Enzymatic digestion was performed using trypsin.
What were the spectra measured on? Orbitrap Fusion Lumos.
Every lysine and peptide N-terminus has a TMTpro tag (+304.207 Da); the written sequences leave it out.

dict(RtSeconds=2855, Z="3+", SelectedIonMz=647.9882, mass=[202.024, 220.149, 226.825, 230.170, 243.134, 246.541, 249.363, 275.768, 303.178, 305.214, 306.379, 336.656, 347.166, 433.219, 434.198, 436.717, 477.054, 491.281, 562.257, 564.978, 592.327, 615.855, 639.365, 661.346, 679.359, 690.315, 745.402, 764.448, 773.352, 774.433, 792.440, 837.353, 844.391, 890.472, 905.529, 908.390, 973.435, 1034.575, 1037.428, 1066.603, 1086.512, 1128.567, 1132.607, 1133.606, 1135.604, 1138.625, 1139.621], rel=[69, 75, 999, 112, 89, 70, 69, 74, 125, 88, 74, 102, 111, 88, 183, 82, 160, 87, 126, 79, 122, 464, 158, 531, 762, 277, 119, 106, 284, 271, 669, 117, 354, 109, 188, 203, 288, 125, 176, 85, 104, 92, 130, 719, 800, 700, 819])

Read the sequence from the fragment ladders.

Precursor record: m/z 647.9882 | charge 3+ | neutral mass 1940.943 Da.

y ladder, read from the C-terminal end, beginning with water plus a proton (19.018):
y 347.166: +328.148 = a gap of unknown composition
y 434.198: +87.032 = S
y 562.257: +128.059 = Q
y 690.315: +128.058 = Q
y 837.353: +147.038 = M(+15.99)
y 908.390: +71.037 = A
y 1037.428: +129.038 = E
The last y ion falls 904.52 short of MH+, which corresponds to a gap of unknown composition

b series, N-terminal end first, starting from the mass of a proton (1.007):
b 491.281: +490.274 = tentatively W, or A + D, or E + G, after taking off the terminal +304.21, order unknown
b 592.327: +101.046 = T
b 679.359: +87.032 = S
b 792.440: +113.081 = L/I
b 905.529: +113.089 = L/I
b 1034.575: +129.046 = E

What the steps support is [490.274 Da]TSLLEAM(ox)QQS[328.148 Da]; they leave the rest open. I and L are not distinguished.

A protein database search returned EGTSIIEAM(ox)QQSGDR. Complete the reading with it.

- (tmtpro)-EG: calculated 490.271, observed 490.274
- GDR: calculated 328.150, observed 328.148
The peptide's calculated mass is 1940.943 Da.

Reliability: 0.99
Peak assignments:
ion	m/z
whole tag	305.214
y6-H2O^2+	336.656
y3	347.166
y4	434.198
b2	491.281
y5	562.257
b3	592.327
b4-H2O	661.346
b4	679.359
y6	690.315
a5	764.448
y7-CH4SO	773.352
b5-H2O	774.433
b5	792.440
y7	837.353
y8-CH4SO	844.391
b6	905.529
y8	908.390
y9-CH4SO	973.435
b7	1034.575
y9	1037.428
y10-CH4SO	1086.512